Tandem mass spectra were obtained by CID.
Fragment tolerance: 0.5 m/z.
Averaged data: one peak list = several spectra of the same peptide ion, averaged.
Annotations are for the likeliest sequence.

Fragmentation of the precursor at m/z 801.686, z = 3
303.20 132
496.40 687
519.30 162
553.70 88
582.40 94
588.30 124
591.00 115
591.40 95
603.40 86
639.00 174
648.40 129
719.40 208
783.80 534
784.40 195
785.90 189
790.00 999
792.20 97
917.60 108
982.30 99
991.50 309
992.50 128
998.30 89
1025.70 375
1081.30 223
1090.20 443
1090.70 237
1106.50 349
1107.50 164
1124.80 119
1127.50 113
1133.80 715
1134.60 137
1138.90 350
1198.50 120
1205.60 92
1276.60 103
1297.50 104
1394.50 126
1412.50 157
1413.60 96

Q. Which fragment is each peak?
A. 303.20 = y2 +KR, 519.30 = y4 +SE, 648.40 = y5 +E, 719.40 = y6 +A, 991.50 = y9 +GSQ, 496.40 = y9(2+), 1106.50 = y10 +D, 553.70 = y10(2+), 1205.60 = y11 +V, 603.40 = y11(2+), 1276.60 = y12 +A, 639.00 = y12(2+), 917.60 = y16(2+), 982.30 = y17(2+) +E, 1025.70 = y18(2+) +S, 1090.20 = y19(2+) +E, 1133.80 = y20(2+) +S, 998.30 = b8, 1127.50 = b9 +E, 1198.50 = b10 +A, 1297.50 = b11 +V, 1412.50 = b12 +D, 591.00 = b10-H2O(2+), 992.50 = y9 M+1, 1107.50 = y10 M+1, 1413.60 = b12 M+1

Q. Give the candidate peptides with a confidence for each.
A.
  HSESEQNWEAVDGSQAESEKR - 99%

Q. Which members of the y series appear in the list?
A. y2, y4, y5, y6, y9, y10, y11, y12, y16, y17, y18, y19 and y20.